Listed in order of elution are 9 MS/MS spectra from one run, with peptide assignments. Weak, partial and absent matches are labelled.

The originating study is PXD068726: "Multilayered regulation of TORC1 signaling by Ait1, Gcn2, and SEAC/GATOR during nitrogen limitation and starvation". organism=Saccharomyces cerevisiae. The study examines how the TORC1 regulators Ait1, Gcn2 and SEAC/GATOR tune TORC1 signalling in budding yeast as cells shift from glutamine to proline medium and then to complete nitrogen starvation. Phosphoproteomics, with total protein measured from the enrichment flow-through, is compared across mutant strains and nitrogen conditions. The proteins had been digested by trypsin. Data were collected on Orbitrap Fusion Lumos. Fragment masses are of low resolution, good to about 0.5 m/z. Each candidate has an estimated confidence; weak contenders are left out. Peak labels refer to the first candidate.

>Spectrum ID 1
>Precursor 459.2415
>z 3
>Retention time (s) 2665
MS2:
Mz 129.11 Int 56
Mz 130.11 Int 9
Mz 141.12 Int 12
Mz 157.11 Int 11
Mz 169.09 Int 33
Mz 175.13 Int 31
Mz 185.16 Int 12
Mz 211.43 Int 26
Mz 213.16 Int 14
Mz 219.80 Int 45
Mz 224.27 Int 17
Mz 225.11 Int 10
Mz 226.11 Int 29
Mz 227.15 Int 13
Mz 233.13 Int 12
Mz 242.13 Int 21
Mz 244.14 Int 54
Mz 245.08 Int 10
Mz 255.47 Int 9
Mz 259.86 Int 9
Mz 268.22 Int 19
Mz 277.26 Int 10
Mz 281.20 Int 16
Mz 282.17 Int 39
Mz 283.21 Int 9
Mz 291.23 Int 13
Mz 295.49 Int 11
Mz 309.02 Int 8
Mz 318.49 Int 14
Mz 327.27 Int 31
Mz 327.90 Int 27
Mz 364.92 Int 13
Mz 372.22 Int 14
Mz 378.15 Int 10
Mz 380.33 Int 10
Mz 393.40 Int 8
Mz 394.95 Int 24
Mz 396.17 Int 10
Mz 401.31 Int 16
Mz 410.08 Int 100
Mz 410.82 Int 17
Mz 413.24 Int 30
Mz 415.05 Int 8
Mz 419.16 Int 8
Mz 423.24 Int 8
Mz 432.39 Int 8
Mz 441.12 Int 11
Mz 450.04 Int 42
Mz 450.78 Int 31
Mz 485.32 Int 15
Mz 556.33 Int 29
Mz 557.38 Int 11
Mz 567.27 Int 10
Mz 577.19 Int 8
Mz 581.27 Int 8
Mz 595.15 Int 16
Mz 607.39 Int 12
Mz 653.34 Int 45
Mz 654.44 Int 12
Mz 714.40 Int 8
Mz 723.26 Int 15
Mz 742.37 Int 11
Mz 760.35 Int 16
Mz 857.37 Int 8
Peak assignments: 244.14 y2 +PK, 372.22 y3 +K, 485.32 y4 +L, 556.33 y5 +A, 653.34 y6 +P, 327.27 y6++, 723.26 b6, 129.11 y1-H2O, 413.24 b4-H3PO4, 226.11 b2-NH3 or y2-H2O, 410.82 b7++ or b11+++, 567.27 y10++ or b10++, 557.38 y5 M+1, 654.44 y6 M+1
Top hit: KNTS(+79.97)PDPALKPK
Assignment confidence: leaning, 75%
Other possibilities: KNT(+79.97)SPDPALKPK (doubtful, 20%)
Same sequence; the site is what is uncertain.

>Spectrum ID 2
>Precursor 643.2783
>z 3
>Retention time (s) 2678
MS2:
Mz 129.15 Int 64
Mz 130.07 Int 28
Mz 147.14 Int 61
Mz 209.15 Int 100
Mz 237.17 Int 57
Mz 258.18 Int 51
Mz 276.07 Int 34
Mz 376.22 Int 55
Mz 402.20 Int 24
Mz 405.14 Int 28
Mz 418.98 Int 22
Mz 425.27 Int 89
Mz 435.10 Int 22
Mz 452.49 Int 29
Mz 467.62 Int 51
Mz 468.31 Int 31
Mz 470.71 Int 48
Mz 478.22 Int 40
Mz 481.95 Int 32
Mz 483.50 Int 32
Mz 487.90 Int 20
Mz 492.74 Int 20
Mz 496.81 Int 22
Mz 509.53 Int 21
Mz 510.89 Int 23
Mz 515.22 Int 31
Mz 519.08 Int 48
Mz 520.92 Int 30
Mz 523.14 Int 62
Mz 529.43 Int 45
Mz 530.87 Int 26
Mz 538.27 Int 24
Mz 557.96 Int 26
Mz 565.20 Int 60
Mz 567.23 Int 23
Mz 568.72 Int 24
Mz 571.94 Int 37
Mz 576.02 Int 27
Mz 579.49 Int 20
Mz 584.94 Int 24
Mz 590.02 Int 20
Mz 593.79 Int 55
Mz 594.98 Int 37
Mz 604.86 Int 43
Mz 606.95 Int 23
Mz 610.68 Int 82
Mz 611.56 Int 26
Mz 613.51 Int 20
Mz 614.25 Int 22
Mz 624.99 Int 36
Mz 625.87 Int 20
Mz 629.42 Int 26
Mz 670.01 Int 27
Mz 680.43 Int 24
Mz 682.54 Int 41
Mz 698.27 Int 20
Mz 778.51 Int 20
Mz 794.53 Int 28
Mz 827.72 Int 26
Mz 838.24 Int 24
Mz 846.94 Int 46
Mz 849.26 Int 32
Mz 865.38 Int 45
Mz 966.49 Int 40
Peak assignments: 147.14 y1 +K, 276.07 y2 +E, 478.22 y4 +SD, 565.20 y5 +S, 680.43 y6 +D, 865.38 y8 +AN, 966.49 y9 +T, 237.17 b2 +HV, 567.23 b5 +SRS, 849.26 b7 +S(+79.97)D, 425.27 b7++, 481.95 b8++ +I, 624.99 b11++ +TAN, 682.54 b12++ +D, 129.15 y1-H2O, 376.22 b7-H3PO4++, 576.02 b11-H3PO4++, 209.15 a2, 483.50 b9-H3PO4++ or y9++, 519.08 b10-H3PO4++ or b15-H3PO4+++, 610.68 prec-H3PO4+++
Top hit: HVSRSS(+79.97)DITANDSSDEK
Assignment confidence: tentative, 40%
Other possibilities: HVS(+79.97)RSSDITANDSSDEK (doubtful, 30%); HVSRS(+79.97)SDITANDSSDEK (doubtful, 25%)
Same sequence; the site is what is uncertain.

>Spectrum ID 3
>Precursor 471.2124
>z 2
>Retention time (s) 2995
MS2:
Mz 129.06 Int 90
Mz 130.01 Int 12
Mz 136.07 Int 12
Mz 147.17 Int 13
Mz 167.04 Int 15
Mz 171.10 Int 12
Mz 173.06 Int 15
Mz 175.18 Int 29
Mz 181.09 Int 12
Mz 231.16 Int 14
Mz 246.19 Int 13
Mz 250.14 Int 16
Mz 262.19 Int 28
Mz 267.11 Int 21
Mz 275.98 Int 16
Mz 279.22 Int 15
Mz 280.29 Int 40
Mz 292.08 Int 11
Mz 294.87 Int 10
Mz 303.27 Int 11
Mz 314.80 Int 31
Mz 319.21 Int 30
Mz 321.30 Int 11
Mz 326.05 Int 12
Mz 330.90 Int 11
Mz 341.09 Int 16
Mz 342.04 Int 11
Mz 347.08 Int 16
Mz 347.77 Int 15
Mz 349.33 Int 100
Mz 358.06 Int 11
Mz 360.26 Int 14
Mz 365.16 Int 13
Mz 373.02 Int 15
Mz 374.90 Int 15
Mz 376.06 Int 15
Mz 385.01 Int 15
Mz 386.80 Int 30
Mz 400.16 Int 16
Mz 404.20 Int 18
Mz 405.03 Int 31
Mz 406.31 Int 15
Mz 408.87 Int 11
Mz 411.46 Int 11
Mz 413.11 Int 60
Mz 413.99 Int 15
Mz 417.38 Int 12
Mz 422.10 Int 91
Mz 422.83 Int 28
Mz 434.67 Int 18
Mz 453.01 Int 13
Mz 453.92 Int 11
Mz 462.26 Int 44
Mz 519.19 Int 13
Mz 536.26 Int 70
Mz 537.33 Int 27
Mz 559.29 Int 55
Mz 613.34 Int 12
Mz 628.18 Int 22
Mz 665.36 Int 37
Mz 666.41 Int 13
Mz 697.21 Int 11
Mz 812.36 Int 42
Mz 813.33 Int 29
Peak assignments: 175.18 y1 +R, 262.19 y2 +S, 349.33 y3 +S, 559.29 y5 +PL, 280.29 y5++, 813.33 y7 +SS(+79.97), 314.80 y6-H3PO4++, 365.16 b3-H2O, 422.10 prec-H3PO4++
Top hit: QSS(+79.97)PLSSR
Assignment confidence: leaning, 80%
Other possibilities: QS(+79.97)SPLSSR (doubtful, 15%)
Same sequence; the site is what is uncertain.

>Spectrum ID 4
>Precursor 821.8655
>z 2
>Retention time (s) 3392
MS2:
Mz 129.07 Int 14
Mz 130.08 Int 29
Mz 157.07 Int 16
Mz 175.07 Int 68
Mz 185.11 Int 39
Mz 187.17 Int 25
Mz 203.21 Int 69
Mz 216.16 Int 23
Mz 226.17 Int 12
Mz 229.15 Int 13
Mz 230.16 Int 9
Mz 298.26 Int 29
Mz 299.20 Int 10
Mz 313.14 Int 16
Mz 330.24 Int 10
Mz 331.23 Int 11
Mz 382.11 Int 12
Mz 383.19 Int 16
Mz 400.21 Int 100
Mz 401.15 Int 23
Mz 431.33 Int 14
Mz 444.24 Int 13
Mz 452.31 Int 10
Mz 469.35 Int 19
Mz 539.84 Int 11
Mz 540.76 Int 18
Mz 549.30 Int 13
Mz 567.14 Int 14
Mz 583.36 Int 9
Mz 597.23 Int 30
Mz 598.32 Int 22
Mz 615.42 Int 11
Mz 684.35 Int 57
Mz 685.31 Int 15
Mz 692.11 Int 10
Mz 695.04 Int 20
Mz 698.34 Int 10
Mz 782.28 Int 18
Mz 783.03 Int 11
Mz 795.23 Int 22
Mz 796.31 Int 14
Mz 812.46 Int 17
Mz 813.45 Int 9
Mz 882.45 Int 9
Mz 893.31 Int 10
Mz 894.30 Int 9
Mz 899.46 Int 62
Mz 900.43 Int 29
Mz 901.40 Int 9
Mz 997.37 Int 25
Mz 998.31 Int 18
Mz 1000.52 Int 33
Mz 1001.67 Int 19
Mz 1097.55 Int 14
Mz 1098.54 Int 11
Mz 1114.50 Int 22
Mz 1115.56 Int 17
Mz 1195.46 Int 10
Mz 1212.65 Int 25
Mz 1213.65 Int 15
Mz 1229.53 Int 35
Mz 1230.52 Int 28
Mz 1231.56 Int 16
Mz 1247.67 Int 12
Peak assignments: 400.21 y3 +PQR, 567.14 y4 +S(+79.97), 695.04 y6 +GA, 782.28 y7 +S, 997.37 y9 +SQ, 1212.65 y11 +NT, 203.21 b2 +TT, 431.33 b4 +ID, 157.07 y1-H2O, 382.11 y3-H2O, 469.35 y4-H3PO4, 597.23 y6-H3PO4, 684.35 y7-H3PO4, 812.46 y8-H3PO4, 893.31 y8-NH3, 899.46 y9-H3PO4, 1000.52 y10-H3PO4, 1114.50 y11-H3PO4, 1195.46 y11-NH3, 1229.53 y12-H3PO4, 615.42 y12-H3PO4++, 185.11 b2-H2O, 298.26 b3-H2O, 175.07 y1 or a2, 401.15 y3 M+1, 685.31 y7-H3PO4 M+1, 813.45 y8-H3PO4 M+1, 900.43 y9-H3PO4 M+1, 998.31 y9 M+1, 1001.67 y10-H3PO4 M+1, 1115.56 y11-H3PO4 M+1, 1213.65 y11 M+1, 1230.52 y12-H3PO4 M+1
Top hit: TTIDNTSQSGAS(+79.97)PQR
Assignment confidence: confident, 99%
Mods: phosphorylation on S12
Mass error: +10.3 ppm
Backbone bonds with an ion: 7 of 14
Order not fixed by the main ion series: I3-D4, N5-T6, S7-Q8, G10-A11, P13-R15

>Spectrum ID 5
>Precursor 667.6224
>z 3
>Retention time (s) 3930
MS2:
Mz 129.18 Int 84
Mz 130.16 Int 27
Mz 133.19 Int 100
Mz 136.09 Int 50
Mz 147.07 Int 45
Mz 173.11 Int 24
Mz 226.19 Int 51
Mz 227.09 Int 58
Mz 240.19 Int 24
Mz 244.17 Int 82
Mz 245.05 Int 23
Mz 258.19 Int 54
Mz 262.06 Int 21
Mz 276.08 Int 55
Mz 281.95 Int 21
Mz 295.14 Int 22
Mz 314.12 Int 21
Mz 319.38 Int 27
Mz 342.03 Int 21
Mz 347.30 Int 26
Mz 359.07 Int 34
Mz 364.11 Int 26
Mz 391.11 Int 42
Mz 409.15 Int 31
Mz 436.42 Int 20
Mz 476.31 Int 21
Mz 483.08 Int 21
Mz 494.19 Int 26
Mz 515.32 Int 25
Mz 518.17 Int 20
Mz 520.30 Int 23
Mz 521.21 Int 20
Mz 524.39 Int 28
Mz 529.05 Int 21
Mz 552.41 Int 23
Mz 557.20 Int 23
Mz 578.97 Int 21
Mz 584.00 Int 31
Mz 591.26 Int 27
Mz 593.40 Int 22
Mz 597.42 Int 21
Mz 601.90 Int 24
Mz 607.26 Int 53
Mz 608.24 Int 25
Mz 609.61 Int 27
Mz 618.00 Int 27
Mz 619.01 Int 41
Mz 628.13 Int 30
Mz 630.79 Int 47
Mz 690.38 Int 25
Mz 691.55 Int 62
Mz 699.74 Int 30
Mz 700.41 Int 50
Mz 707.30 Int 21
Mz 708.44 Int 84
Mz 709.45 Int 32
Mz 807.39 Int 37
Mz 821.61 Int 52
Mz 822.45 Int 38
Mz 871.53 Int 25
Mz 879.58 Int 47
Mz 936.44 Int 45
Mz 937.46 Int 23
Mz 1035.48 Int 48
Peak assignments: 147.07 y1 +K, 276.08 y2 +E, 391.11 y3 +D, 520.30 y4 +E, 607.26 y5 +S, 708.44 y6 +T, 807.39 y7 +V, 936.44 y8 +E, 1035.48 y9 +V, 518.17 y9++, 630.79 y11++ +PK, 879.58 y15++, 244.17 b2 +DQ, 359.07 b3 +D, 129.18 y1-H2O, 690.38 y6-H2O, 227.09 b2-NH3, 557.20 b5-NH3, 524.39 b9-H2O++, 608.24 y5 M+1, 709.45 y6 M+1, 937.46 y8 M+1
Top hit: DQDQSS(+79.97)PKVEVTSEDEK
Assignment confidence: fairly confident, 90%
Other possibilities: DQDQS(+79.97)SPKVEVTSEDEK (doubtful, 10%)
Same sequence; the site is what is uncertain.
Mods: phosphorylation on S6
Mass error: +9.7 ppm
Backbone bonds with an ion: 12 of 16
Order not fixed by the main ion series: D1-Q2, Q4-S6, P7-K8

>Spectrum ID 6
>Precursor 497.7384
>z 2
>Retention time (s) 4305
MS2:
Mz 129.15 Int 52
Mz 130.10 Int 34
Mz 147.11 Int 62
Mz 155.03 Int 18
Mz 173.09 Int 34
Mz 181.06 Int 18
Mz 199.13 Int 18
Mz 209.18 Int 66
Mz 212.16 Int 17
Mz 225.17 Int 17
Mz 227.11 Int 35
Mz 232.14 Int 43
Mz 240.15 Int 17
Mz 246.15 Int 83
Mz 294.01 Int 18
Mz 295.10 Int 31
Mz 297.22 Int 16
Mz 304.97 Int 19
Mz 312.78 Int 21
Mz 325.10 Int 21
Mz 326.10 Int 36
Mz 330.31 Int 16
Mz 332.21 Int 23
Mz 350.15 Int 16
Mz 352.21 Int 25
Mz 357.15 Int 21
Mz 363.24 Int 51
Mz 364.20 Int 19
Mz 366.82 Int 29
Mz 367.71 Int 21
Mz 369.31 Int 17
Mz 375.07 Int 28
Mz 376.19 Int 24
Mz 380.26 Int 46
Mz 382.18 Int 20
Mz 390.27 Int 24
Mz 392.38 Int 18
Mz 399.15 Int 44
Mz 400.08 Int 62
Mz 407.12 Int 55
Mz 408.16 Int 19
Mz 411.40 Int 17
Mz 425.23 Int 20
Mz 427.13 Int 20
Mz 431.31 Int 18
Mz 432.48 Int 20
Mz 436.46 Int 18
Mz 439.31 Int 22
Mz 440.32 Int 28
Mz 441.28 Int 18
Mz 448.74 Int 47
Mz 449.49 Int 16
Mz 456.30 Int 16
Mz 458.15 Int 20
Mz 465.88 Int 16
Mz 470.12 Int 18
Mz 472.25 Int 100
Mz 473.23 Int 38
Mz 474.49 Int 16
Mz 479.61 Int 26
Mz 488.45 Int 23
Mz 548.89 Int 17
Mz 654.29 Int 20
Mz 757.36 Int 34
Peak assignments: 147.11 y1 +K, 246.15 y2 +V, 375.07 y3 +E, 472.25 y4 +P, 129.15 y1-H2O, 357.15 y3-H2O, 654.29 y6-H3PO4, 225.17 b2-H2O, 425.23 b4-H3PO4, 382.18 a3, 448.74 prec-H3PO4++, 473.23 y4 M+1
Top hit: QNS(+79.97)IPEVK
Assignment confidence: confident, 98%
Mods: phosphorylation on S3
Mass error: +9.1 ppm
Backbone bonds with an ion: 4 of 7
Order not fixed by the main ion series: Q1-I4

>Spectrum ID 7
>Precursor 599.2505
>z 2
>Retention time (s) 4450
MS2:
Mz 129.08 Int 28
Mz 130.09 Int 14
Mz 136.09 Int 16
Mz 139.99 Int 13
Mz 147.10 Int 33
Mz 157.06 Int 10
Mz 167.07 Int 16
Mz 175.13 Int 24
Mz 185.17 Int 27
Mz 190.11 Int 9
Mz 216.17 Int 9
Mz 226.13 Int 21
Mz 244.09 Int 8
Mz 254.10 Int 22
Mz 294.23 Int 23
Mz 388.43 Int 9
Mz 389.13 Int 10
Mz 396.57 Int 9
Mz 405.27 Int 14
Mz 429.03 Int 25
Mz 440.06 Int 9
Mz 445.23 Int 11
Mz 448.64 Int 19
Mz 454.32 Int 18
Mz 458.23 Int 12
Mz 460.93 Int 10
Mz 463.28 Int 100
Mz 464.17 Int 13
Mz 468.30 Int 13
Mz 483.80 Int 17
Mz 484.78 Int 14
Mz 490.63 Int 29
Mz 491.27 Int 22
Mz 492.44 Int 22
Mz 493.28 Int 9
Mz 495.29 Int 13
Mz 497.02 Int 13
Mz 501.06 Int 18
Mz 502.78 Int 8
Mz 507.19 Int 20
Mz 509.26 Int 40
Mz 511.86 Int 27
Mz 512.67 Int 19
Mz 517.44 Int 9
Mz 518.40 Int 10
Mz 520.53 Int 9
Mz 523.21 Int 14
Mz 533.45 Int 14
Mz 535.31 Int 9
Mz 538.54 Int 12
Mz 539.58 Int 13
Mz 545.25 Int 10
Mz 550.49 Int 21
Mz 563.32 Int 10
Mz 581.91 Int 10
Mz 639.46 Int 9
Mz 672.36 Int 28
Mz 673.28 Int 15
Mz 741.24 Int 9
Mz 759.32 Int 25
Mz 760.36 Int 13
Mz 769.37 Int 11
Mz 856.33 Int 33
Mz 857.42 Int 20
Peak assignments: 294.23 y2 +FK, 509.26 y4 +SQ, 672.36 y5 +Y, 759.32 y6 +S, 856.33 y7 +P, 175.13 b2 +SS, 129.08 y1-H2O, 491.27 y4-H2O, 463.28 y8-H3PO4++, 157.06 b2-H2O, 244.09 b3-H3PO4, 147.10 y1 or a2, 550.49 prec-H3PO4++, 136.09 imm Y, 673.28 y5 M+1, 760.36 y6 M+1, 857.42 y7 M+1
Top hit: SSS(+79.97)PSYSQFK
Assignment confidence: fairly confident, 95%
Mods: phosphorylation on S3
Mass error: +9.5 ppm
Backbone bonds with an ion: 6 of 9
Order not fixed by the main ion series: S7-Q8, F9-K10

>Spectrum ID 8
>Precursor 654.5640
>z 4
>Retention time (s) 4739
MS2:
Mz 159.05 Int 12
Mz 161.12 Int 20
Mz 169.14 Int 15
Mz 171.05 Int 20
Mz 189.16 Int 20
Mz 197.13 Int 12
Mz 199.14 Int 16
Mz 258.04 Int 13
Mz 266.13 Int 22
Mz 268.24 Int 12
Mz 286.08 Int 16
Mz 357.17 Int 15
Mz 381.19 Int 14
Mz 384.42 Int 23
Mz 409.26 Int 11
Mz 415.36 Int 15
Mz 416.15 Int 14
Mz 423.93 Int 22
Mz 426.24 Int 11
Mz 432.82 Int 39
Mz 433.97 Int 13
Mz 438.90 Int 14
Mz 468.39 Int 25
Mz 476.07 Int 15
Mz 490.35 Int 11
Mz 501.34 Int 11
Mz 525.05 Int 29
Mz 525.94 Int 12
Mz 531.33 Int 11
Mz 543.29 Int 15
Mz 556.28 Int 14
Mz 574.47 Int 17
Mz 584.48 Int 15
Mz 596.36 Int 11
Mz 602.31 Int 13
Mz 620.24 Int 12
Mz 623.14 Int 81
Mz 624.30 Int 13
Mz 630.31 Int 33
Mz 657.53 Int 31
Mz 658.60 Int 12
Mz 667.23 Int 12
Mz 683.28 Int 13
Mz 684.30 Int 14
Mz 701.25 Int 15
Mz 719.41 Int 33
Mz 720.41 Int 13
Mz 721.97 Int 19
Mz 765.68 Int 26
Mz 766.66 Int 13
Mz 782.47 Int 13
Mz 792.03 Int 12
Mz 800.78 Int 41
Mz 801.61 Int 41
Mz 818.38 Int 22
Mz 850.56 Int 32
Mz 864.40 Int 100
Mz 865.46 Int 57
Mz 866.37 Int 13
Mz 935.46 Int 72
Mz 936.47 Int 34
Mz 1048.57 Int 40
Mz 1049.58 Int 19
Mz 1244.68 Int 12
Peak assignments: 384.42 y7++, 864.40 y8 +P, 432.82 y8++, 935.46 y9 +A, 468.39 y9++, 1048.57 y10 +I, 574.47 y11++ +V, 1244.68 y12 +P, 623.14 y12++, 189.16 b2 +TS, 620.24 b7, 719.41 b8 +V, 818.38 b9 +V, 381.19 y3-H2O, 556.28 y5-NH3, 657.53 y13-H3PO4++, 171.05 b2-H2O, 258.04 b3-H2O, 701.25 b8-H2O, 792.03 b17-H3PO4++, 161.12 a2, 720.41 b8 M+1, 865.46 y8 M+1, 936.47 y9 M+1, 1049.58 y10 M+1
Top hit: TSSSAEGVVVASES(+79.97)PVIAPHGSSHSR
Assignment confidence: fairly confident, 90%
Other possibilities: TSSSAEGVVVAS(+79.97)ESPVIAPHGSSHSR (doubtful, 10%)
Same sequence; the site is what is uncertain.
Mods: phosphorylation on S14
Mass error: +9.3 ppm
Backbone bonds with an ion: 10 of 25
Order not fixed by the main ion series: T1-S2, S3-G7, V10-S14, H20-R26

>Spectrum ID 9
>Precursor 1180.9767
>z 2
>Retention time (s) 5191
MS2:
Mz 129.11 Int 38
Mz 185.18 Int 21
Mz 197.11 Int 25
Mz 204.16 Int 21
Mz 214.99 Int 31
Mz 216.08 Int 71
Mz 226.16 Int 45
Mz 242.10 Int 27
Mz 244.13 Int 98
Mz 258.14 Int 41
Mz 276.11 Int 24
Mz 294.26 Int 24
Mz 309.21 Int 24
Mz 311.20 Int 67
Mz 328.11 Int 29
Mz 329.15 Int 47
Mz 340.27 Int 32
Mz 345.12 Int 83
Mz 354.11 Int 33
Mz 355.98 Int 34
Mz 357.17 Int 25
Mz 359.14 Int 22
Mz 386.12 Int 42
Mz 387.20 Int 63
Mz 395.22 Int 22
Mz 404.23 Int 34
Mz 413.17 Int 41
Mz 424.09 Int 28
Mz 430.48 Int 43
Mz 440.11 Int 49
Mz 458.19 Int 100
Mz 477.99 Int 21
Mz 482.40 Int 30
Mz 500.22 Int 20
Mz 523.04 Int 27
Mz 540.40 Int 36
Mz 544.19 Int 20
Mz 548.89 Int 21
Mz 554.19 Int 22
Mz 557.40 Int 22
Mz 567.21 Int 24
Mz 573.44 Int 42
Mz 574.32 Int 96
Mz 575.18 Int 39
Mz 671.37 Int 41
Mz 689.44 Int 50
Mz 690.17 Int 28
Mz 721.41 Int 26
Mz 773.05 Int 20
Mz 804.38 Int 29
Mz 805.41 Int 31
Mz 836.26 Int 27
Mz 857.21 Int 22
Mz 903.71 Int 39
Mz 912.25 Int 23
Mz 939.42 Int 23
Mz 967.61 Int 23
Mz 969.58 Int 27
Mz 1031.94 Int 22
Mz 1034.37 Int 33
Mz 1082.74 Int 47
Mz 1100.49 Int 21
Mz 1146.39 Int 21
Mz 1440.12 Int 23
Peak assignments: 276.11 y2 +EK, 404.23 y3 +Q, 574.32 y5 +GL, 689.44 y6 +D, 804.38 y7 +D, 1034.37 y9 +DD, 214.99 b2 +IT, 329.15 b3 +N, 458.19 b4 +E, 129.11 y1-H2O, 387.20 y3-NH3, 500.22 y4-NH3, 1146.39 y10-NH3, 197.11 b2-H2O, 311.20 b3-H2O, 440.11 b4-H2O, 554.19 b5-NH3, 836.26 b7-NH3, 1100.49 b11-H3PO4, 575.18 y5 M+1
Top hit: ITNEIDS(+79.97)GSSNEDDDDGLQEK
Assignment confidence: tentative, 55%
Other possibilities: ITNEIDSGS(+79.97)SNEDDDDGLQEK (doubtful, 20%); ITNEIDSGSS(+79.97)NEDDDDGLQEK (doubtful, 20%)
Same sequence; the site is what is uncertain.